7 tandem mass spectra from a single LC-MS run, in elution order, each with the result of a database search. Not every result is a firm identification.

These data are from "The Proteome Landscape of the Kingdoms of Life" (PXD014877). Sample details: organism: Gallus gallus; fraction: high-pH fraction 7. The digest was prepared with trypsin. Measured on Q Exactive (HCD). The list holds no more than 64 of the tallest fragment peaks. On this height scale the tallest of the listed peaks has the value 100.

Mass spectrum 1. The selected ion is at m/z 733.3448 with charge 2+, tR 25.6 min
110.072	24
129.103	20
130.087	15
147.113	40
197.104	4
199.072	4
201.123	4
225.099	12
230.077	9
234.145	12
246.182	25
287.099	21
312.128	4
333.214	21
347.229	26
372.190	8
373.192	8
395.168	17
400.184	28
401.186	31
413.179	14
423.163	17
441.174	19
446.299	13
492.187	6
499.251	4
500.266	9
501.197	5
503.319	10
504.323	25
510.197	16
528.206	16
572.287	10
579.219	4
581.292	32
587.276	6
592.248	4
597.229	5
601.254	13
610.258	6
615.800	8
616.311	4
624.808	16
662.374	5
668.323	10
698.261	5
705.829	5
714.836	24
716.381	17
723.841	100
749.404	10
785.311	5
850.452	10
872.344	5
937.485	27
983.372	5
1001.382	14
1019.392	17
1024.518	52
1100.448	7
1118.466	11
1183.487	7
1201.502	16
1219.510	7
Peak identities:
147.113 → y1
246.182 → y2
347.229 → y3
446.299 → y4
662.374 → y6
749.404 → y7
850.452 → y8
937.485 → y9
1024.518 → y10
581.292 → y11^2
624.808 → y12^2
668.323 → y13^2
441.174 → b4
528.206 → b5
1019.392 → b10
510.197 → b10^2
1118.466 → b11
1219.510 → b12
610.258 → b12^2
129.103 → y1-H2O
130.087 → y1-NH3
572.287 → y11-H2O^2
615.800 → y12-H2O^2
199.072 → b2-H2O
423.163 → b4-H2O
597.229 → b6-H2O
785.311 → b8-H2O
872.344 → b9-H2O
1001.382 → b10-H2O
501.197 → b10-H2O^2
1100.448 → b11-H2O
1201.502 → b12-H2O
601.254 → b12-H2O^2
413.179 → a4
723.841 → precursor-H2O^2
197.104 → int SH-CO
201.123 → int VT
225.099 → int SH
312.128 → int SSH
110.072 → imm(H)
Matches: {"ESSHSSTSSEVTVK via the M+1 peak": "99%"}
Calculated mass: 1463.6740 Da | Matched intensity: 70%

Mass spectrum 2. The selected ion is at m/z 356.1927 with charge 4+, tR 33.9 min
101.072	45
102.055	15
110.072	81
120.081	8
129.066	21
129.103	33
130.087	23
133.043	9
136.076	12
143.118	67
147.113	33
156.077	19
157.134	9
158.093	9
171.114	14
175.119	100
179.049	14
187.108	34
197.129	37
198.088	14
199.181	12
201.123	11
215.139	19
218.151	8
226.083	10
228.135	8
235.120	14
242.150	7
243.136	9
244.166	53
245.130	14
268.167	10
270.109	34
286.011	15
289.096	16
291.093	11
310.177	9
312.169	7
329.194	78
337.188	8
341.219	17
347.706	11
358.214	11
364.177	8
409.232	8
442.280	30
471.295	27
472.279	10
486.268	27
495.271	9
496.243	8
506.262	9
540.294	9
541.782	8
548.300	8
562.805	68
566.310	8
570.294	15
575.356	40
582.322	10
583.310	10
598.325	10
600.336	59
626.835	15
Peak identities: none
Matches: no peptide assigned

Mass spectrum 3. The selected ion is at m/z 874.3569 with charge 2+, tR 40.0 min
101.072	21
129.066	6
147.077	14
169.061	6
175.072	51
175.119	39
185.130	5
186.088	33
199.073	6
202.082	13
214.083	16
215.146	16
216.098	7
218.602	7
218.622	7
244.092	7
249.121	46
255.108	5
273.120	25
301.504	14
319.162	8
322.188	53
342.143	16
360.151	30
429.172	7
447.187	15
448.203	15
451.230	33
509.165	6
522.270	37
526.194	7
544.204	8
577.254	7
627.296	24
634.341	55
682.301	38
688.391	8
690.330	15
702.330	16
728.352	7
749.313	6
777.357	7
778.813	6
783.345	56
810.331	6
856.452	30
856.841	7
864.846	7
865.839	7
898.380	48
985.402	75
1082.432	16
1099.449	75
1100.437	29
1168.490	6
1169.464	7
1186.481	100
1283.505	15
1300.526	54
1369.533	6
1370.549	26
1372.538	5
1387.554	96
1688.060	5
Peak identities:
175.119 → y1
322.188 → y2
451.230 → y3
522.270 → y4
682.301 → y5
783.345 → y6
898.380 → y7
985.402 → y8
1099.449 → y9
1186.481 → y10
1300.526 → y11
1387.554 → y12
175.072 → b2
360.151 → b4
447.187 → b5
1082.432 → y9-NH3
1169.464 → y10-NH3
1283.505 → y11-NH3
1369.533 → y12-H2O
749.313 → y13-H2O^2
214.083 → b3-H2O
342.143 → b4-H2O
429.172 → b5-H2O
544.204 → b6-NH3
147.077 → a2
864.846 → precursor-H2O^2
186.088 → int GQ
202.082 → int SN
216.098 → int QS
255.108 → int SGQ-H2O
273.120 → int SGQ
101.072 → imm(Q)
Matches: {"SSGQSNSNSDTC[Carbamidomethyl]AEFR via the M+1 peak": "99%"}
Calculated mass: 1745.6911 Da | Matched intensity: 71%

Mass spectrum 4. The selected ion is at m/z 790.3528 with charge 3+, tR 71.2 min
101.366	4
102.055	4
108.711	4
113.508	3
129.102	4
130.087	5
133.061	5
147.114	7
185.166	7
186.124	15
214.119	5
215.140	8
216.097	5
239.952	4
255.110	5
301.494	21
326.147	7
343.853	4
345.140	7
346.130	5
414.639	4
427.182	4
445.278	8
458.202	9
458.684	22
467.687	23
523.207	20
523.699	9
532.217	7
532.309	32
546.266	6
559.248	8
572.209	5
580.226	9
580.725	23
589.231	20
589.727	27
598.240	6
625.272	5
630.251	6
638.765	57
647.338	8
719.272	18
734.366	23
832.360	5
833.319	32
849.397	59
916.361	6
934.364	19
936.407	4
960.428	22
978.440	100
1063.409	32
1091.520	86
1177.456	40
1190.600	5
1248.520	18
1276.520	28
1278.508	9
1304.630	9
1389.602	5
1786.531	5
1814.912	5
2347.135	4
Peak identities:
147.114 → y1
445.278 → y4
532.309 → y5
647.338 → y6
734.366 → y7
849.397 → y8
978.440 → y9
1091.520 → y10
546.266 → y10^2
1190.600 → y11
1304.630 → y12
458.202 → b4
559.248 → b5
719.272 → b6
833.319 → b7
934.364 → b8
467.687 → b8^2
1063.409 → b9
532.217 → b9^2
1177.456 → b10
589.231 → b10^2
1276.520 → b11
638.765 → b11^2
1389.602 → b12
129.102 → y1-H2O
130.087 → y1-NH3
832.360 → y8-NH3
960.428 → y9-H2O
255.110 → b2-NH3
916.361 → b8-H2O
458.684 → b8-H2O^2
523.207 → b9-H2O^2
523.699 → b9-NH3^2
580.226 → b10-H2O^2
580.725 → b10-NH3^2
630.251 → b11-NH3^2
1248.520 → a11
186.124 → int NV-CO
214.119 → int NV
216.097 → int NT
345.140 → int NTE
102.055 → imm(E)
Matches: {"RDGETC[Carbamidomethyl]NTENVIEDSDSGQIK via the M+2 peak": "99%"}
Calculated mass: 2366.0292 Da | Matched intensity: 85%

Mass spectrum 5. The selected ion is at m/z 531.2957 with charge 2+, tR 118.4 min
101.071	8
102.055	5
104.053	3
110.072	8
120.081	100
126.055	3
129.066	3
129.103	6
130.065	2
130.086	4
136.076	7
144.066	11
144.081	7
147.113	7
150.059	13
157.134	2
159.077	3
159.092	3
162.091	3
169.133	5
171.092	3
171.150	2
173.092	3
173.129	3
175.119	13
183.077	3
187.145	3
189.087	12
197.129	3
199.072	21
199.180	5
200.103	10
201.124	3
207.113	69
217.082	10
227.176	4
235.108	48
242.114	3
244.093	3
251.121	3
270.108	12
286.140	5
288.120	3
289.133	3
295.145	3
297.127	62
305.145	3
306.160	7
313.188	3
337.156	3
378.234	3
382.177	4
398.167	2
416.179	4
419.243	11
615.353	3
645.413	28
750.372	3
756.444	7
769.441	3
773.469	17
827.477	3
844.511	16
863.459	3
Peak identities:
175.119 → y1
306.160 → y2
419.243 → y3
645.413 → y5
773.469 → y6
844.511 → y7
217.082 → b2
288.120 → b3
416.179 → b4
289.133 → y2-NH3
756.444 → y6-NH3
827.477 → y7-NH3
199.072 → b2-H2O
270.108 → b3-H2O
398.167 → b4-H2O
189.087 → a2
313.188 → int AQI
101.071 → imm(Q)
104.053 → imm(M)
Matches: {"DTAQILLMR via the M+1 peak": "99%"}
Calculated mass: 1059.5747 Da | Matched intensity: 28%

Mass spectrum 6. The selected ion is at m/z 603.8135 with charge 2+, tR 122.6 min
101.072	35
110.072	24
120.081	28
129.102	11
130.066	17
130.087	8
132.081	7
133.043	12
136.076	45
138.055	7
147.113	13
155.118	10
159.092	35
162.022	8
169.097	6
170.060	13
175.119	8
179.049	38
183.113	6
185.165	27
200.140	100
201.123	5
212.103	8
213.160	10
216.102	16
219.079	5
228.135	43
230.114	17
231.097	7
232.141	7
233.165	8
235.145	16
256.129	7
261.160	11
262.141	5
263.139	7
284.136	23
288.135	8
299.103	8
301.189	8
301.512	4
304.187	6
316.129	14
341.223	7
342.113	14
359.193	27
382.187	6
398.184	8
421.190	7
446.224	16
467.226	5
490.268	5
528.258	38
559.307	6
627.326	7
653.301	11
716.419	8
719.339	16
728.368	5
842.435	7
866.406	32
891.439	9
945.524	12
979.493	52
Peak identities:
147.113 → y1
262.141 → y2
359.193 → y3
446.224 → y4
559.307 → y5
719.339 → y6
866.406 → y7
979.493 → y8
228.135 → b2
341.223 → b3
129.102 → y1-H2O
130.087 → y1-NH3
101.072 → a1
200.140 → a2
421.190 → int IFC[Carbamidomethyl]
120.081 → imm(F)
133.043 → imm(C(cam))
Matches: {"[Carbamidomethyl]-AVIFC[Carbamidomethyl]LSPDK": "65%"}

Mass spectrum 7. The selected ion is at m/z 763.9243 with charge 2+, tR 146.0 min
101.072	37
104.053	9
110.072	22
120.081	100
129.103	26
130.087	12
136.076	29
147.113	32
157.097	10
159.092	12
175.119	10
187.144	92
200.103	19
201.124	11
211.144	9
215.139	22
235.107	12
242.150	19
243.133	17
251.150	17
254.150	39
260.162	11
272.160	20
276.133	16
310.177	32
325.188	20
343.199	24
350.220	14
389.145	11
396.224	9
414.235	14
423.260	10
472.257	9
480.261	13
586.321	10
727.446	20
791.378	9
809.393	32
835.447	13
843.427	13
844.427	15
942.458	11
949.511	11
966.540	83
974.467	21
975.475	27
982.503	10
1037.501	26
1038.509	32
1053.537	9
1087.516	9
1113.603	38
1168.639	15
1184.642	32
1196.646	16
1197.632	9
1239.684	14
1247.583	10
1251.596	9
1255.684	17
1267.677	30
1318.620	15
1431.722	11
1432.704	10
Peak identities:
260.162 → y2
966.540 → y9
1113.603 → y10
1184.642 → y11
1255.684 → y12
272.160 → b3
343.199 → b4
414.235 → b5
1196.646 → b12
1267.677 → b13
242.150 → y2-H2O
243.133 → y2-NH3
949.511 → y9-NH3
254.150 → b3-H2O
325.188 → b4-H2O
396.224 → b5-H2O
1239.684 → a13
480.261 → int PRPE
101.072 → imm(Q)
120.081 → imm(F)
Matches: {"ASLAAFPRPEGVAQL": "90%"}
Calculated mass: 1525.8253 Da | Matched intensity: 42% | Specificity: one end was not made by the enzyme